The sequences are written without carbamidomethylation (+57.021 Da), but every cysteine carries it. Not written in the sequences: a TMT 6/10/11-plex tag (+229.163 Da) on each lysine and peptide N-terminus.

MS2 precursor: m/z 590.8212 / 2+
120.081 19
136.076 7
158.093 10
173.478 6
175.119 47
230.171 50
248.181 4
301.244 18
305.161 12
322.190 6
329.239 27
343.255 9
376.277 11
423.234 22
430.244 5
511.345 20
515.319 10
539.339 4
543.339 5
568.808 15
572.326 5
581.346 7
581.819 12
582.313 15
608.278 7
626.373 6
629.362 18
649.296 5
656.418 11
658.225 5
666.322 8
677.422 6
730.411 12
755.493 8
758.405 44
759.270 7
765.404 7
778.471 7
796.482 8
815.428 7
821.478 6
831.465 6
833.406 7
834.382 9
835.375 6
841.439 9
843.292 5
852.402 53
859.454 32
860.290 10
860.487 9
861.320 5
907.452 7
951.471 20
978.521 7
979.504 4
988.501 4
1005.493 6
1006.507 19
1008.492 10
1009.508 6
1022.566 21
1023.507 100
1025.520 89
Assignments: 175.119 = y1 +R | 322.190 = y2 +F | 423.234 = y3 +T | 666.322 = y5 +NE | 852.402 = y6 +W | 329.239 = b1 +V | 515.319 = b2 +W | 629.362 = b3 +N | 758.405 = b4 +E | 859.454 = b5 +T | 158.093 = y1-NH3 | 305.161 = y2-NH3 | 649.296 = y5-NH3 | 835.375 = y6-NH3 | 841.439 = b5-H2O | 301.244 = a1 | 730.411 = a4 | 581.819 = p-H2O^2 | 582.313 = p-NH3^2 | 120.081 = imm(F) | 230.171 = intact tag
Possible sequences:
- VWNETFR | very high
Calculated mass: 1179.6239 Da
Mass error: +3.3 ppm
Measured neutral mass: 1179.628 Da
Cleavage: one end was not made by the enzyme
Order not shown by the fragments: none

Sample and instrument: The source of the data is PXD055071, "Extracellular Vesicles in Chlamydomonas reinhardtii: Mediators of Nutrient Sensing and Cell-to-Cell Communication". Organism of origin: Chlamydomonas reinhardtii. Sample details: material: extracellular vesicles from culture medium. The sample was digested using trypsin. For these measurements the instrument was Orbitrap Fusion and fragmentation was done by HCD.